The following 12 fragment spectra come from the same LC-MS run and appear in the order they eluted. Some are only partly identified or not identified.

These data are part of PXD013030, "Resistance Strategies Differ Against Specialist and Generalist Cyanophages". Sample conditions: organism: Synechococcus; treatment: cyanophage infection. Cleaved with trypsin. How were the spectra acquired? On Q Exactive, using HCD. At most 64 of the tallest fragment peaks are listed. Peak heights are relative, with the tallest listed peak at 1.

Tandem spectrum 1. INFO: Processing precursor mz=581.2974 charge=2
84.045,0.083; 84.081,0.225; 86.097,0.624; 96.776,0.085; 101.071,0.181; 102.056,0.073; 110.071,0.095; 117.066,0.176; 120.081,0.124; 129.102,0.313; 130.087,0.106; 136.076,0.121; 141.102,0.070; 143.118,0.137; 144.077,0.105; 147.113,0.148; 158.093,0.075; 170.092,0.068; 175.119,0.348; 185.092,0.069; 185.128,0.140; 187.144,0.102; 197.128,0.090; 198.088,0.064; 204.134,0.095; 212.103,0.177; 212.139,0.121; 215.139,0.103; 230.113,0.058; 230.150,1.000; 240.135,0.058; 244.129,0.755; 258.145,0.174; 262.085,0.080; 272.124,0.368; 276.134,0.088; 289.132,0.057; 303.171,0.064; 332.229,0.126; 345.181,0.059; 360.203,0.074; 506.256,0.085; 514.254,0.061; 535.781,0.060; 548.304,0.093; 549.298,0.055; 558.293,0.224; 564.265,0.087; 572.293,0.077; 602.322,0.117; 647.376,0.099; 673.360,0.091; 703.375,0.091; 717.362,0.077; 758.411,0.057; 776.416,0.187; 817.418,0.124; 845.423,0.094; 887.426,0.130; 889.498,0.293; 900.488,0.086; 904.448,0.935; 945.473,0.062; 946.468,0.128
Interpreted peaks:
* 175.119 = y1
* 360.203 = y3
* 602.322 = y5
* 703.375 = y6
* 817.418 = y7
* 904.448 = y8
* 258.145 = b2
* 345.181 = b3
* 158.093 = y1-NH3
* 887.426 = y8-NH3
* 240.135 = b2-H2O
* 117.066 = a1
* 230.150 = a2
* 572.293 = precursor-H2O++
* 84.045 = imm. E-H2O
* 86.097 = imm. L/I
* 101.071 = imm. Q
* 102.056 = imm. E
Interpretation: [Carbamidomethyl]-SISNTELGQR
How sure: 60%
Measured neutral mass: 1160.580 Da

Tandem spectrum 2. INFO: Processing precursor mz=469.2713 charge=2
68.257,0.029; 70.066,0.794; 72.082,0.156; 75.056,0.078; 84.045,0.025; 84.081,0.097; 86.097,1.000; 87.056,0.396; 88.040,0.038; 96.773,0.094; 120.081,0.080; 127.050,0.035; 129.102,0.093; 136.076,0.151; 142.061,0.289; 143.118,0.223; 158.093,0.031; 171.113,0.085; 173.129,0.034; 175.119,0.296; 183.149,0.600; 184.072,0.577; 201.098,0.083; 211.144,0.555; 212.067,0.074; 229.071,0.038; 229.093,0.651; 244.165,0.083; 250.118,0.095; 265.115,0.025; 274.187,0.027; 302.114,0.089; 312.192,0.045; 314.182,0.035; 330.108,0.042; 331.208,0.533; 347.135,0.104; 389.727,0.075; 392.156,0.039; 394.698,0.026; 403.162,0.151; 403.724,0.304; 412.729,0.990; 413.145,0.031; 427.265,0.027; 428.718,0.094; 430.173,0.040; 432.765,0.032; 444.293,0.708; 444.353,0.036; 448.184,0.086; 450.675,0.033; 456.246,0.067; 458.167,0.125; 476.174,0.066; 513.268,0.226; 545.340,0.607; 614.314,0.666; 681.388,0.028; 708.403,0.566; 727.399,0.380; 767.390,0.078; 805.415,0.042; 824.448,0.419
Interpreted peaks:
* 244.165 = y2
* 456.246 = y4
* 513.268 = y5
* 614.314 = y6
* 727.399 = y7
* 824.448 = y8
* 412.729 = y8++
* 211.144 = b2
* 129.102 = y1-H2O
* 403.724 = y8-H2O++
* 183.149 = a2
* 312.192 = int(PLT)
* 70.066 = imm. P
* 84.081 = imm. K-NH3
* 86.097 = imm. L/I
Interpretation: IPLTGPS[Formyl]PK
How sure: 85%
Molecular formula: C43H72N10O13
Calculated mass: 936.5280 Da
Error: +0.0 ppm
Measured neutral mass: 936.528 Da

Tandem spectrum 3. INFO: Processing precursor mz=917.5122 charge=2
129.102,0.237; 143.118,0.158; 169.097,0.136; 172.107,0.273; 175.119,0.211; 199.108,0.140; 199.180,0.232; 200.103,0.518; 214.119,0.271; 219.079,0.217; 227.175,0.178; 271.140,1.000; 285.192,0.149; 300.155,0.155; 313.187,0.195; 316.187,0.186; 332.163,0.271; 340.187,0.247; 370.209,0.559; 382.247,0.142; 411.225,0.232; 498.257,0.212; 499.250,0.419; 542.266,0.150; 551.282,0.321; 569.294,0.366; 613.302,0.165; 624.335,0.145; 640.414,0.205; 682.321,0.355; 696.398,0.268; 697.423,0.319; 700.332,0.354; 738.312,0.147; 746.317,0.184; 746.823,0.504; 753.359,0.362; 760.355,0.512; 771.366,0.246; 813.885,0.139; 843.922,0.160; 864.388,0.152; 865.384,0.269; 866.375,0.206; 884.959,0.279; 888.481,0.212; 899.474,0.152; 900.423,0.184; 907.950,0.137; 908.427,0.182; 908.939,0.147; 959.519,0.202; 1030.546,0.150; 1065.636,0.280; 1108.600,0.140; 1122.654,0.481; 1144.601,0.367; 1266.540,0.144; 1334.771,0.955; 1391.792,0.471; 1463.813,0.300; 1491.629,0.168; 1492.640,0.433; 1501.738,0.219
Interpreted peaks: no ion series assigned
Interpretation: unknown
Measured neutral mass: 1833.010 Da

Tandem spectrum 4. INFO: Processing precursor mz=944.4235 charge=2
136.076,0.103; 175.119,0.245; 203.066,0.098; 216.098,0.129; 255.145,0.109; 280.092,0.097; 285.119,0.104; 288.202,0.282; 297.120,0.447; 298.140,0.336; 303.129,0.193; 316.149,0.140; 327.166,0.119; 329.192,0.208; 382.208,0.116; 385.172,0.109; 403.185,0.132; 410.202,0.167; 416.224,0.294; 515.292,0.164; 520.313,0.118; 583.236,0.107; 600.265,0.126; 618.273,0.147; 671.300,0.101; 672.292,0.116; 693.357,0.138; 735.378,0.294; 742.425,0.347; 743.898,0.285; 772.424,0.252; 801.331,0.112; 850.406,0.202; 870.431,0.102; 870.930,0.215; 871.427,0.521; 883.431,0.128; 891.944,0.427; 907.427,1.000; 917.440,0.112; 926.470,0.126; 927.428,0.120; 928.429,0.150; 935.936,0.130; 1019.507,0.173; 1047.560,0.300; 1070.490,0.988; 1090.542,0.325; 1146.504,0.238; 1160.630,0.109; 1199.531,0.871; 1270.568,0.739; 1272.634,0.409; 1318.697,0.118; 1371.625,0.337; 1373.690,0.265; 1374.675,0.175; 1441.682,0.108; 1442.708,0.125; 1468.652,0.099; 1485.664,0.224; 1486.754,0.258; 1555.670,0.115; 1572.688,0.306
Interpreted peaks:
* 175.119 = y1
* 329.192 = y3
* 416.224 = y4
* 515.292 = y5
* 850.406 = y7
* 907.427 = y8
* 1070.490 = y9
* 1199.531 = y10
* 600.265 = y10++
* 1270.568 = y11
* 1371.625 = y12
* 1485.664 = y13
* 1572.688 = y14
* 203.066 = b2
* 316.149 = b3
* 403.185 = b4
* 618.273 = b6
* 255.145 = y2-NH3
* 1555.670 = y14-NH3
* 298.140 = b3-H2O
* 385.172 = b4-H2O
* 671.300 = b7-H2O
* 801.331 = b8-NH3
* 216.098 = int(NT)
* 285.119 = int(SNT-H2O)
* 303.129 = int(SNT)
* 136.076 = imm. Y
Interpretation: DSISNTAEYGD[Carbamidomethyl]YVSGPR
How sure: 30%
Measured neutral mass: 1886.832 Da

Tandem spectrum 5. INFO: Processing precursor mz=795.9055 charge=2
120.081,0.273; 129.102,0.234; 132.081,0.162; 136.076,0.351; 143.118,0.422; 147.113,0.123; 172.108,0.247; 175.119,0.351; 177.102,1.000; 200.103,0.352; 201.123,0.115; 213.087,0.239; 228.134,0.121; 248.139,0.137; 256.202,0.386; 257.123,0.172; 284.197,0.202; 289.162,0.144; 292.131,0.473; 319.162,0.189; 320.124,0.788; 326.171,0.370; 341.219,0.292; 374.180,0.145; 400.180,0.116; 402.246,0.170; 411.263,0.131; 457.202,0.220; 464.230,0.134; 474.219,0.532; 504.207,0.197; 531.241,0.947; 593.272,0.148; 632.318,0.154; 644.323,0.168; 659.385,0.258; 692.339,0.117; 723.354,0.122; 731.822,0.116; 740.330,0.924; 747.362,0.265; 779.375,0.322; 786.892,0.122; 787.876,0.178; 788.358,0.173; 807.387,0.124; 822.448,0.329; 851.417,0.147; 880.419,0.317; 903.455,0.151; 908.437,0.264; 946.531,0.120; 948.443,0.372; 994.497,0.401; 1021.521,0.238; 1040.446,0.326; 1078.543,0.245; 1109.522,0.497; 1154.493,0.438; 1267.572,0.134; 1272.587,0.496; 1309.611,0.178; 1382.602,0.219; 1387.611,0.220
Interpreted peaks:
* 147.113 = y1
* 319.162 = y2
* 531.241 = y4
* 644.323 = y5
* 807.387 = y6
* 908.437 = y7
* 1021.521 = y8
* 1078.543 = y9
* 200.103 = b3
* 400.180 = b5
* 129.102 = y1-H2O
* 172.108 = a3
* 786.892 = precursor-H2O++
* 136.076 = imm. Y
Interpretation: AAGAELGITYLPDD[Carbamidomethyl]K
How sure: 70%
Measured neutral mass: 1589.796 Da

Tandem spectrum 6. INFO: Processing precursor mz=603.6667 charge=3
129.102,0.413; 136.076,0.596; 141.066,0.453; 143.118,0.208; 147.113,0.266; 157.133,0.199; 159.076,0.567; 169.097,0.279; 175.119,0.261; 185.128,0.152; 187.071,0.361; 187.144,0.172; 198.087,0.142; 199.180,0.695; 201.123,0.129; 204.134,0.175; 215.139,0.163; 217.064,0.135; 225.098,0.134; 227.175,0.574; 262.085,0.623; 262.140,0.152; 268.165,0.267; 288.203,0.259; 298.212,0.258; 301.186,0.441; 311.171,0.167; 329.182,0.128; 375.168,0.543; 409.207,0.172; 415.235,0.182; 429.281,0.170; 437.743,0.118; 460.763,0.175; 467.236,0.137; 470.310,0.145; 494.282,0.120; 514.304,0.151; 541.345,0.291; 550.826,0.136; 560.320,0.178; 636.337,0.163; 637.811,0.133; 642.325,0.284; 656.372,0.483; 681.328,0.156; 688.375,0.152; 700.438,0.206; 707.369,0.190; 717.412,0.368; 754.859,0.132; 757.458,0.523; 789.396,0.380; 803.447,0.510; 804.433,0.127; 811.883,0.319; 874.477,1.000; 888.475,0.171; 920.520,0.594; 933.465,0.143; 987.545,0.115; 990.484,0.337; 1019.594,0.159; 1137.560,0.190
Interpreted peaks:
* 147.113 = y1
* 204.134 = y2
* 301.186 = y3
* 429.281 = y4
* 700.438 = y7
* 757.458 = y8
* 920.520 = y9
* 460.763 = y9++
* 1019.594 = y10
* 717.412 = y14++
* 262.085 = b2
* 375.168 = b3
* 642.325 = b6
* 789.396 = b7
* 129.102 = y1-H2O
* 198.087 = b2-CH4SO
* 311.171 = b3-CH4SO
* 268.165 = int(PAV)
* 329.182 = int(GGTI)
* 415.235 = int(PAVF)
* 514.304 = int(PAVFV)
* 136.076 = imm. Y
Interpretation: M[Oxidation]NIPAVFVYGGTIKPGK with an M+1 precursor
How sure: 99%
Molecular formula: C84H134N20O22S
Calculated mass: 1806.9702 Da
Measured neutral mass: 1807.978 Da (M+1 peak)

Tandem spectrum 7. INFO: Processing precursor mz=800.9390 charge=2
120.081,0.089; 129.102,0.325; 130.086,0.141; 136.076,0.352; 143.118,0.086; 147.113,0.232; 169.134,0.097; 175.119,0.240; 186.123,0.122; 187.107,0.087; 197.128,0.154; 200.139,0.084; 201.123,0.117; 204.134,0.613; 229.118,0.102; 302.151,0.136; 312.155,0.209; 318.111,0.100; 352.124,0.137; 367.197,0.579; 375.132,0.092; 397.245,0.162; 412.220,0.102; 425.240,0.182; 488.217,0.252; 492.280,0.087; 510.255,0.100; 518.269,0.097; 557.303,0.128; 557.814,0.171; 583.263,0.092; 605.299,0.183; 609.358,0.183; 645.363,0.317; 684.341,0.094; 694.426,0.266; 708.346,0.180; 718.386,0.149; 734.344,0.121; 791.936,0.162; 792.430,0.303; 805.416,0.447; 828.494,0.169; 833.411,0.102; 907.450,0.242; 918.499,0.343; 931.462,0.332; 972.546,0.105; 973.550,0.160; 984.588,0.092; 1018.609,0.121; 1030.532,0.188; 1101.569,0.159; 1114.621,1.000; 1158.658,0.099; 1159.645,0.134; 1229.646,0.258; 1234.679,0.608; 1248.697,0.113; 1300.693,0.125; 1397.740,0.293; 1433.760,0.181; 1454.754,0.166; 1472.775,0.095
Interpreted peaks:
* 147.113 = y1
* 204.134 = y2
* 367.197 = y3
* 907.450 = y8
* 645.363 = y11++
* 197.128 = b2
* 312.155 = b3
* 425.240 = b4
* 694.426 = b6
* 1018.609 = b9
* 1234.679 = b11
* 1397.740 = b12
* 1454.754 = b13
* 129.102 = y1-H2O
* 130.086 = y1-NH3
* 186.123 = y2-H2O
* 187.107 = y2-NH3
* 169.134 = a2
* 397.245 = a4
* 791.936 = precursor-H2O++
* 792.430 = precursor-NH3++
* 201.123 = int(DL-CO)
* 229.118 = int(DL)
* 412.220 = int(PLNS)
* 136.076 = imm. Y
Interpretation: [Delta:H(2)C(2)]-LGDLLRPLNSEYGK
How sure: 85%
Calculated mass: 1599.8621 Da
Error: +0.9 ppm
Measured neutral mass: 1599.863 Da

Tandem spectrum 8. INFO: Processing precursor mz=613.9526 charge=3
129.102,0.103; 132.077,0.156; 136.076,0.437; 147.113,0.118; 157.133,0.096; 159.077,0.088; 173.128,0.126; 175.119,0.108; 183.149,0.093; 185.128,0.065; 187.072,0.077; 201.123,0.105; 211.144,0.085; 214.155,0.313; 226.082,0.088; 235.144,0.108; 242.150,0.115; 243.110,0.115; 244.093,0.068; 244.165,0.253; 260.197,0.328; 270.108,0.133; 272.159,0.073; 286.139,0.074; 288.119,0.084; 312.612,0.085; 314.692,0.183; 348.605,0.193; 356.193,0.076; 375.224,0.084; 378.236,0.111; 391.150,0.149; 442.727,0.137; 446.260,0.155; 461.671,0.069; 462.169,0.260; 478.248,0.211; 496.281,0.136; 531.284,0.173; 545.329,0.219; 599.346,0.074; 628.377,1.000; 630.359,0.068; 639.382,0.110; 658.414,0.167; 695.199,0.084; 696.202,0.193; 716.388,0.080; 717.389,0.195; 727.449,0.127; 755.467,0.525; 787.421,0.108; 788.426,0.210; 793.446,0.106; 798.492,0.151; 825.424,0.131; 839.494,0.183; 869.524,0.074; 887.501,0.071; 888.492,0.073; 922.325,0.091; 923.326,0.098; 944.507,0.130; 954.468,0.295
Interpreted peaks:
* 147.113 = y1
* 260.197 = y2
* 375.224 = y3
* 446.260 = y4
* 545.329 = y5
* 658.414 = y6
* 755.467 = y7
* 378.236 = y7++
* 243.110 = b2
* 695.199 = b7
* 922.325 = b9
* 129.102 = y1-H2O
* 226.082 = b2-NH3
* 286.139 = int(VAD)
* 356.193 = int(QGGL)
* 496.281 = int(PLVAD)
* 136.076 = imm. Y
* 923.326 = b9 13C
Interpretation: NQGGLGDINYPLVADLK with an iron(III) ion in place of three protons (+52.911 Da); the site is not settled
How sure: 90%
Measured neutral mass: 1838.836 Da

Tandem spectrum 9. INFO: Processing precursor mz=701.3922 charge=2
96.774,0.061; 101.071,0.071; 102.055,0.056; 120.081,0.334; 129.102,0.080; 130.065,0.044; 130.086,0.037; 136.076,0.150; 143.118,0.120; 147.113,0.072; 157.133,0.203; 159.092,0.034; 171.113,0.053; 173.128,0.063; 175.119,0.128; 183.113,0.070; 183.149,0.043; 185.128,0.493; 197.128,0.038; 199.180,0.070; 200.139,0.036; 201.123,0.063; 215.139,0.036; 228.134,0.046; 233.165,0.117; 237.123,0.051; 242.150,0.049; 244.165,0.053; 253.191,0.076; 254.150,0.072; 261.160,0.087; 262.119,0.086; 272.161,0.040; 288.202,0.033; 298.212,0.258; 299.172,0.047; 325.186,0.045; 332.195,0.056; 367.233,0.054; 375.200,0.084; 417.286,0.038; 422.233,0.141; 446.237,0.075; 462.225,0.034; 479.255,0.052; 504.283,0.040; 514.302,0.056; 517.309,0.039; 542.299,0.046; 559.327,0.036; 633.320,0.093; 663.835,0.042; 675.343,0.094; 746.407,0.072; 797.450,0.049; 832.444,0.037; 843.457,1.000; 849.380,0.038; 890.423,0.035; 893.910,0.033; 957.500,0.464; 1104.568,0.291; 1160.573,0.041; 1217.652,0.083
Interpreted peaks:
* 175.119 = y1
* 504.283 = y4
* 633.320 = y5
* 746.407 = y6
* 843.457 = y7
* 422.233 = y7++
* 957.500 = y8
* 479.255 = y8++
* 1104.568 = y9
* 1217.652 = y10
* 185.128 = b2
* 298.212 = b3
* 559.327 = b5
* 542.299 = b5-NH3
* 157.133 = a2
* 197.128 = int(TI-H2O)
* 215.139 = int(TI)
* 233.165 = int(LF-CO)
* 261.160 = int(LF)
* 262.119 = int(FN)
* 325.186 = int(NPI)
* 332.195 = int(ALF)
* 375.200 = int(LFN)
* 446.237 = int(ALFN)
* 102.055 = imm. E
* 120.081 = imm. F
Interpretation: IALFNPIETIS[Formyl]R
How sure: 55%
Competing matches: IALFNPIET[Formyl]ISR 30%
Measured neutral mass: 1400.770 Da

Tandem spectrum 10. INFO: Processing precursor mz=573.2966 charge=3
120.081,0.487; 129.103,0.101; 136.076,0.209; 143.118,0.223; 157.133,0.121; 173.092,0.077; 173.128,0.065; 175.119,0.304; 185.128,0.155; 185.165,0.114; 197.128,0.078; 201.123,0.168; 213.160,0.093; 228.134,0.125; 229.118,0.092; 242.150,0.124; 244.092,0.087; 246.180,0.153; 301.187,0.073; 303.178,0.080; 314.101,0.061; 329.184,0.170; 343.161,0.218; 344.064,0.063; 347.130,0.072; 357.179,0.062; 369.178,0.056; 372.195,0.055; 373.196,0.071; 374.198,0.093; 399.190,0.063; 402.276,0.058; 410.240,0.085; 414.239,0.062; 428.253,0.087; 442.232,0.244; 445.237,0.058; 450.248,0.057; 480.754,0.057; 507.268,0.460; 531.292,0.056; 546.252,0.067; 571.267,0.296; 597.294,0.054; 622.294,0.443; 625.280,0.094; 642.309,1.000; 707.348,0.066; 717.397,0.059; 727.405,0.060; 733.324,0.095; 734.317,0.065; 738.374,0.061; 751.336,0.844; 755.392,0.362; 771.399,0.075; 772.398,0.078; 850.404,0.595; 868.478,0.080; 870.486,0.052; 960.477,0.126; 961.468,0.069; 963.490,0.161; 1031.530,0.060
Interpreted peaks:
* 175.119 = y1
* 303.178 = y2
* 450.248 = y3
* 507.268 = y4
* 622.294 = y5
* 751.336 = y6
* 850.404 = y7
* 963.490 = y8
* 228.134 = b2
* 343.161 = b3
* 442.232 = b4
* 571.267 = b5
* 642.309 = b6
* 755.392 = b7
* 868.478 = b8
* 733.324 = y6-H2O
* 734.317 = y6-NH3
* 143.118 = a1
* 157.133 = int(AL-CO)
* 185.128 = int(AL)
* 185.165 = int(LV-CO)
* 201.123 = int(VE-CO)
* 213.160 = int(LV)
* 229.118 = int(VE)
* 120.081 = imm. F
Interpretation: [Carbamidomethyl]-IGDVEALLVEDGFQR
How sure: 70%
Measured neutral mass: 1716.868 Da

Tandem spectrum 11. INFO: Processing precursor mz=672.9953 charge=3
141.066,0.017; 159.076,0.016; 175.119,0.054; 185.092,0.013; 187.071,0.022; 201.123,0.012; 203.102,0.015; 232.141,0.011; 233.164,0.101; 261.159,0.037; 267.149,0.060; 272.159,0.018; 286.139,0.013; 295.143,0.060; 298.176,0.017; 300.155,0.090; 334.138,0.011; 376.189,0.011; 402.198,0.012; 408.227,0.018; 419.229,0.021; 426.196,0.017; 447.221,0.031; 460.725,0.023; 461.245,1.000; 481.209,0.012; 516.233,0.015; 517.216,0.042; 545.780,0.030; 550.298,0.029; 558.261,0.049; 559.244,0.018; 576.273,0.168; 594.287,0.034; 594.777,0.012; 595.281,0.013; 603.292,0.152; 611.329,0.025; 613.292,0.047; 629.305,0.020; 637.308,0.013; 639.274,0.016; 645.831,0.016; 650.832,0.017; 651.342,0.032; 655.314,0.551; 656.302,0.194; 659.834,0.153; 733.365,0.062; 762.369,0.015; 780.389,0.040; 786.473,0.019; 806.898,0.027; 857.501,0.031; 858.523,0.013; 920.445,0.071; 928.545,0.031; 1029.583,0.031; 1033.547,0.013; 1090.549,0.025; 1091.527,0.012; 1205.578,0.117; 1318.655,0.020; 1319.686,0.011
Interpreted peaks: no ion series assigned
Interpretation: unidentified
Measured neutral mass: 2015.964 Da

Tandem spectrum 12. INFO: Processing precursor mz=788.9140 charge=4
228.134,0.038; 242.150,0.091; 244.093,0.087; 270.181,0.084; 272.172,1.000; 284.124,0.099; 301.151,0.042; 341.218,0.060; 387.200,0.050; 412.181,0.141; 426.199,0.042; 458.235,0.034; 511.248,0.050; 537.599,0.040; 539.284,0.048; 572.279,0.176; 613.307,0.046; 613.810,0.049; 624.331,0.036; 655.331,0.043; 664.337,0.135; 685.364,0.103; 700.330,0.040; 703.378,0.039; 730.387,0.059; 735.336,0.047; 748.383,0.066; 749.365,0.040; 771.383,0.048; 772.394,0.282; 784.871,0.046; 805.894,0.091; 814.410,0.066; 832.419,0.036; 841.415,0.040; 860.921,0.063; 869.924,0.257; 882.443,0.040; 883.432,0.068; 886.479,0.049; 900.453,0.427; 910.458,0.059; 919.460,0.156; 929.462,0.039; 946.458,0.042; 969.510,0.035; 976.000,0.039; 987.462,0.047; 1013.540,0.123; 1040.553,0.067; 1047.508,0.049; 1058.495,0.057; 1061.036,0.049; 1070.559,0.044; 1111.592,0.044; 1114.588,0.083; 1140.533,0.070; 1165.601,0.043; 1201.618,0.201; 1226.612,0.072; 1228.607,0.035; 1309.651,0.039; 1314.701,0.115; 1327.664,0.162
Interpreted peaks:
* 272.172 = y2
* 387.200 = y3
* 458.235 = y4
* 572.279 = y5
* 685.364 = y6
* 772.394 = y7
* 900.453 = y8
* 1013.540 = y9
* 1114.588 = y10
* 1201.618 = y11
* 1314.701 = y12
* 270.181 = b3
* 341.218 = b4
* 969.510 = b10
* 1040.553 = b11
* 1111.592 = b12
* 1226.612 = b13
* 613.810 = b13++
* 1327.664 = b14
* 664.337 = b14++
* 748.383 = b16++
* 805.894 = b17++
* 869.924 = b18++
* 919.460 = b19++
* 976.000 = b20++
* 882.443 = y8-H2O
* 883.432 = y8-NH3
* 1309.651 = b14-H2O
* 655.331 = b14-H2O++
* 860.921 = b18-H2O++
* 910.458 = b19-H2O++
* 1061.036 = b22-H2O++
* 228.134 = int(QV)
* 242.150 = int(IQ)
* 244.093 = int(DQ)
* 284.124 = int(PAD)
* 412.181 = int(PADQ)
* 511.248 = int(PADQV)
* 624.331 = int(PADQVL)
Interpretation: VGIASYGAHLAADTPADQVLSTIQSLNADPR with an M+1 precursor
How sure: 90%
Molecular formula: C136H219N39O47
Calculated mass: 3150.5946 Da
Measured neutral mass: 3151.627 Da (M+1 peak)